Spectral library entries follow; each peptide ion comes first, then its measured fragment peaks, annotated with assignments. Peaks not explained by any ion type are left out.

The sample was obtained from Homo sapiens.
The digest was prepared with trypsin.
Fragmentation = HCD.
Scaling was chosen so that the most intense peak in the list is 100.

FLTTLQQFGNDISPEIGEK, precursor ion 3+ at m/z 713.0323
101.072 16 immonium Q
102.056 11 immonium E
120.081 100 immonium F
129.103 33 y1-H2O
130.087 16 y1-NH3
147.113 25 y1
233.165 37 a2
258.145 6 y2-H2O
261.160 17 b2
287.099 6 int GND
298.177 7 int ISP
314.136 7 int SPE
333.177 16 y3
336.682 8 y6++
344.199 10 b3-H2O
445.246 7 b4-H2O
446.262 12 y4
558.331 7 b5-H2O
575.299 7 y5
672.357 38 y6
759.390 53 y7
872.476 12 y8
987.501 10 y9
1101.542 7 y10
1158.565 10 y11
Estimated probability: 0.99